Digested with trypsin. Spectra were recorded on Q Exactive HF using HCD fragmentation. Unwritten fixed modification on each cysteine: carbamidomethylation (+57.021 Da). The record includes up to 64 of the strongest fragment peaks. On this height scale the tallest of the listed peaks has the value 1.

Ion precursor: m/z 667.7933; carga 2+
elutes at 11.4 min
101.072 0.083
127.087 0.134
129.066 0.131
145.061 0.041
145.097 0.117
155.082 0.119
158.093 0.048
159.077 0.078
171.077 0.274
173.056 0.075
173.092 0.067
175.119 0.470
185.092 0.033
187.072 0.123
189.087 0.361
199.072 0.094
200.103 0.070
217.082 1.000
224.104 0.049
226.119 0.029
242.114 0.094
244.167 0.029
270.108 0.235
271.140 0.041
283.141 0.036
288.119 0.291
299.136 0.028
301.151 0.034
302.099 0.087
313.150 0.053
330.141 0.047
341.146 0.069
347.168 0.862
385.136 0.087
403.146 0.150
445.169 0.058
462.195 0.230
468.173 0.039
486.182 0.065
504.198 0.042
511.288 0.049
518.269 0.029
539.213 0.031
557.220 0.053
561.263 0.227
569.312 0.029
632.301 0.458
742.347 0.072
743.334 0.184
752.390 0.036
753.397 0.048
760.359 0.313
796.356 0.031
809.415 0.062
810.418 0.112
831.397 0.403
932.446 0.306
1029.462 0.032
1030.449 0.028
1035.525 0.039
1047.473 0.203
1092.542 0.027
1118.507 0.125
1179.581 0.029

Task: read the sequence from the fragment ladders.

The precursor ion (m/z 667.7933, charge 2+) has a neutral mass of 1333.572 Da.

y ladder, starting at 19.018 for water plus a proton, read from the C-terminus:
y1 175.119: +156.101 = R
y3 347.168: +172.049 = possibly D + G
y4 462.195: +115.027 = D
y5 561.263: +99.068 = V
y6 632.301: +71.038 = A
y7 760.359: +128.058 = Q
y8 831.397: +71.038 = A
y9 932.446: +101.049 = T
y10 1047.473: +115.027 = D
y11 1118.507: +71.034 = A
Whole peptide (MH+) minus the last y ion: 216.07 = possibly D + T, or E + S

b series, N-terminal end first, starting from the mass of a proton (1.007):
b2 217.082: +216.075 = possibly D + T, or E + S
b3 288.119: +71.037 = A
b4 403.146: +115.027 = D
b5 504.198: +101.052 = T

So far the sequence reads [216.075 Da]ADTAQAVD[172.049 Da]R, with masses in place of the unread parts.

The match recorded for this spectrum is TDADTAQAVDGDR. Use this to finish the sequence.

TD accounts for the 216.075 gap (calc. 216.075).
GD accounts for the 172.049 gap (calc. 172.048).
Its calculated mass is 1333.575 Da, and the precursor gives 1333.572.

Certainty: 0.99
Ion assignments: 101.072 (immonium Q) | 145.061 (int. DG-28) | 145.097 (int. TA-28) | 155.082 (int. TA-18) | 158.093 (y1-17) | 159.077 (int. DA-28) | 173.056 (int. DG) | 173.092 (int. TA) | 175.119 (y1) | 187.072 (int. DA) | 189.087 (a2) | 199.072 (b2-18) | 200.103 (int. AQ) | 217.082 (b2) | 270.108 (b3-18) | 271.140 (int. AQA) | 283.141 (int. TAQ-18) | 288.119 (b3) | 301.151 (int. TAQ) | 302.099 (int. DAD) | 330.141 (y3-17) | 347.168 (y3) | 385.136 (b4-18) | 403.146 (b4) | 445.169 (y4-17) | 462.195 (y4) | 486.182 (b5-18) | 504.198 (b5) | 557.220 (b6-18) | 561.263 (y5) | 632.301 (y6) | 742.347 (y7-18) | 743.334 (y7-17) | 760.359 (y7) | 831.397 (y8) | 932.446 (y9) | 1029.462 (y10-18) | 1030.449 (y10-17) | 1047.473 (y10) | 1118.507 (y11)